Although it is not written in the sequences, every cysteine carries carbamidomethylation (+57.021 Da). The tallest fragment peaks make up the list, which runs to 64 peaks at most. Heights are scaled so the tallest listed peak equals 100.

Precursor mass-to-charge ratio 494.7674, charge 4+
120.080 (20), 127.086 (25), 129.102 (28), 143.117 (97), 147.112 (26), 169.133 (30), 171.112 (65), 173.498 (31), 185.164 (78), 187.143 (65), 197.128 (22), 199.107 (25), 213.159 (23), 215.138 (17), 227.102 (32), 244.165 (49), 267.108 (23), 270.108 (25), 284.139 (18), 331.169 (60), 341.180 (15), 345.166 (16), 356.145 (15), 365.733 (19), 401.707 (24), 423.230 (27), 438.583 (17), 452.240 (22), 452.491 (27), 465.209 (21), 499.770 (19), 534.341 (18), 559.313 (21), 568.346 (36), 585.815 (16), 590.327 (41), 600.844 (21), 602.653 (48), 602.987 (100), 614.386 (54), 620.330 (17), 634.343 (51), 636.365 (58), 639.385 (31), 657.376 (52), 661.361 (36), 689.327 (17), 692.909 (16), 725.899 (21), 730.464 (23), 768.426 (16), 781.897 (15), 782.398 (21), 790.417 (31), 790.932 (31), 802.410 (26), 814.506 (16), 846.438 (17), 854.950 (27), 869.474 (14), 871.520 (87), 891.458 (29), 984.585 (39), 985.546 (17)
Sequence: VAPEEHPVLLTEAPLNPK + a sodium ion in place of a proton (+21.982 Da) (site open)
Assignment confidence: high
Neutral mass: 1975.040 Da
Peak identities:
129.102  y1-H2O
143.117  a2
147.112  y1
171.112  b2
244.165  y2
341.180  y3-NH3
356.145  internal-PEE
452.240  y16^4
452.491  y16^4+i
559.313  y10^2
568.346  y5
602.653  y16^3
602.987  y16^3+i
639.385  y6
657.376  y12^2
689.327  internal-PEEHPV
725.899  y13^2
790.417  y7
846.438  y15-NH3^2
854.950  y15^2
891.458  y8

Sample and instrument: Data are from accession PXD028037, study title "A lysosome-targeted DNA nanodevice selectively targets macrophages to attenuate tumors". Sample source (organism): Mus musculus. Digestion was done with trypsin. Instrument used: Orbitrap Fusion Lumos. Fragmentation used: HCD.